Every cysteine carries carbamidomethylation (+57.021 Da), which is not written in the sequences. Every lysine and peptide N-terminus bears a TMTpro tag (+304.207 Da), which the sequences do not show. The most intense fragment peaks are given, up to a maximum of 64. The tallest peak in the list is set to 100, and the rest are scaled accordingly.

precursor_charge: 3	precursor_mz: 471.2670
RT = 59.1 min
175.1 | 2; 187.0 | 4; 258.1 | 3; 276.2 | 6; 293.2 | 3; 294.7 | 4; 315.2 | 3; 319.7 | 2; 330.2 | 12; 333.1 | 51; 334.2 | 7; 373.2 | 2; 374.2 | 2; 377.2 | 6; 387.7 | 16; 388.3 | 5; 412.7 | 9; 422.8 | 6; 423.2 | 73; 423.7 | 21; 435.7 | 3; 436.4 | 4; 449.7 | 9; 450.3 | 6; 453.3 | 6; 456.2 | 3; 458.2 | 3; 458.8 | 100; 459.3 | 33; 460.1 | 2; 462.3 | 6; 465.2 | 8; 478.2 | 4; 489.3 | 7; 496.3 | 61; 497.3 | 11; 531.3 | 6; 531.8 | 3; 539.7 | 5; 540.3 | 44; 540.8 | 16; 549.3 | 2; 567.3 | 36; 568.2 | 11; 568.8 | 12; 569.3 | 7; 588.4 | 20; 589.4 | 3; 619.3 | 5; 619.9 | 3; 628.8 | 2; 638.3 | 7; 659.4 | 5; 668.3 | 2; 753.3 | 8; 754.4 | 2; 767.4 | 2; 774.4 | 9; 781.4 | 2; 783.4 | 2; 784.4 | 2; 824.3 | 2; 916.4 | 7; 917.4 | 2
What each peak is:
y1: 175.1
y2: 276.2
y3-H2O: 315.2
y6++: 319.7
b4++: 330.2
y3: 333.1
y7++: 377.2
b5++: 387.7
y8++: 412.7
b6++: 423.2
b7-H2O++: 449.7
b7++: 458.8
y9++: 462.3
precursor-H2O+++: 465.2
y4-H2O: 478.2
b2: 489.3
y4: 496.3
y4 iso1: 497.3
b8++: 540.3
y5: 567.3
y5 iso1: 568.2
b9++: 568.8
b3: 588.4
b3 iso1: 589.4
b10++: 619.3
y6: 638.3
b4: 659.4
y7: 753.3
y7 iso1: 754.4
b5: 774.4
y8: 824.3
b7: 916.4
b7 iso1: 917.4
Interpretation: IAVADAAYGTR - very high
Elemental formula: C56[13C]7H103N15[15N]2O19; Calculated mass: 1410.7792 Da; Precursor mass error: +0.0 ppm; Observed mass: 1410.779 Da; Stretches of unproven order: I1-A2

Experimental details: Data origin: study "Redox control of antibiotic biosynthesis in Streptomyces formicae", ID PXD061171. Derived from Streptomyces formicae. Recorded for this sample: material: whole-cell biomass; medium: SFM agar; time: 5 days growth. The proteins had been digested by trypsin. Which instrument and fragmentation? Orbitrap Eclipse and CID. Fragments were measured at unit resolution, so match them within 0.5 m/z.